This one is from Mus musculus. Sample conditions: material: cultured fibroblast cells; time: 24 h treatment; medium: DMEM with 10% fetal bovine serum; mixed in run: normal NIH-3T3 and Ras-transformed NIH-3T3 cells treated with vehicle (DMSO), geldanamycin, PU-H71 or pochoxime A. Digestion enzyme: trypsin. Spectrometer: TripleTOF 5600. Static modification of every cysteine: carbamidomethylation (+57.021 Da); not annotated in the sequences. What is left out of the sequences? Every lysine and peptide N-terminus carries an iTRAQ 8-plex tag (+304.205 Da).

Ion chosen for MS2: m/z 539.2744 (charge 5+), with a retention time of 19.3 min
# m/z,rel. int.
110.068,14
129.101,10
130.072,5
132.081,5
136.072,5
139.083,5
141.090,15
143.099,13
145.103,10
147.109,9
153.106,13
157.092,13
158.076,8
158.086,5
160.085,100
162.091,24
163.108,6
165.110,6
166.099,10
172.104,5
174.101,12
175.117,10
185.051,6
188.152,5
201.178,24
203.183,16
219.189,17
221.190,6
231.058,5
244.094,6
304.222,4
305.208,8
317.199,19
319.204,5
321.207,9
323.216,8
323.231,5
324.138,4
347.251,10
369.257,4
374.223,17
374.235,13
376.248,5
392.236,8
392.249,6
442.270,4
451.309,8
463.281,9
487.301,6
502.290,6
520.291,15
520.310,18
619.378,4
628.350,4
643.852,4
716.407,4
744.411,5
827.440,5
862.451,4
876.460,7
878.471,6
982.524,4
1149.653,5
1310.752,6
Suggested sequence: SAGVDDQENWHEGKENIR (0.90)
Elemental formula: C100[13C]14H178N34[15N]2O39; Calculated monoisotopic mass: 2691.3462 Da; Bond coverage: 7 of 17; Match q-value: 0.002; Protein's organism: Mus musculus
Fragment ions:
- 110.068: Imm-H
- 175.117: y1
- 392.249: b1
- 463.281: b2
- 502.290: b3-H2O
- 520.310: b3
- 619.378: b4
- 643.852: y8++
- 1149.653: y7